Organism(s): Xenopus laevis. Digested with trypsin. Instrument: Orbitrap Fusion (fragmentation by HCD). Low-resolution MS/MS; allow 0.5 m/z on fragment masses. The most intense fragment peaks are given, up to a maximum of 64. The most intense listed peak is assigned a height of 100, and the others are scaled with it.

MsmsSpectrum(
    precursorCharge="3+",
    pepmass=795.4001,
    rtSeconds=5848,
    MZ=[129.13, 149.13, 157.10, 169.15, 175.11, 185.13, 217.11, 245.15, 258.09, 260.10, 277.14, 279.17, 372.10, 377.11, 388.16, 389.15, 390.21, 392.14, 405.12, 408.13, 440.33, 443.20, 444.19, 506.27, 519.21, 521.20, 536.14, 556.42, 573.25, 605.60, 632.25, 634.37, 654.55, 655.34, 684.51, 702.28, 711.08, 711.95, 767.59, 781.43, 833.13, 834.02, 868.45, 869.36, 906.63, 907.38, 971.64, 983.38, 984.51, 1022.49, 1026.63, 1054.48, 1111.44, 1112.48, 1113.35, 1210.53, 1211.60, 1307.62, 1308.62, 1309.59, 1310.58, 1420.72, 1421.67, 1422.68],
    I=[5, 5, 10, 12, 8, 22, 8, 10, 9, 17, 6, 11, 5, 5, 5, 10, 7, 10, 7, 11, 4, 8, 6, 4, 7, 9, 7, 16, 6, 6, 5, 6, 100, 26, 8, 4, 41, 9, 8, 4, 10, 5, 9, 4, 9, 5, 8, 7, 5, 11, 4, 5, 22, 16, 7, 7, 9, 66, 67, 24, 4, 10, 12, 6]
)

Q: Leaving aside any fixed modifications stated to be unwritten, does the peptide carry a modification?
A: None to report.

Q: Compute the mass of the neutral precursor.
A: Taking the proton mass 1.00728 off the m/z and then multiplying by 3 gives 2383.178 Da.

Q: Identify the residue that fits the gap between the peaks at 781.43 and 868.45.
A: The match is serine (S): gap 87.02, residue mass 87.03.

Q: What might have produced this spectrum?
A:
1) LAMQEFMILPVGADSFKEAMR (0.99)

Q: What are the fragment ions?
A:
654.55 y12++
1308.62 y12 13C
1307.62 y12
711.08 y13++
1111.44 y10
185.13 b2
556.42 y10++
1112.48 y10 13C
1420.72 y13
157.10 a2 or y1-H2O
833.13 y15++
868.45 y7
906.63 y16++
767.59 y14++
175.11 y1
983.38 y8
1210.53 y11
634.37 y5
573.25 b5
377.11 y3
984.51 y8 13C
1054.48 y9
506.27 y4
869.36 y7 13C
781.43 y6

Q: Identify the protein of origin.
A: Alpha-enolase (eno1, P08734), residues 163 to 183 (other genes whose proteins hold it: 3).

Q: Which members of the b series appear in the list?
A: b2 and b5.

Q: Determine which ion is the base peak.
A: m/z 654.55 is due to y12++, that is, the last 12 residues (PVGADSFKEAMR), charge 2+.

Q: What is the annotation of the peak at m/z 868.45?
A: The peak at m/z 868.45 is the ion y7, which here means the last 7 residues (SFKEAMR), charge 1+.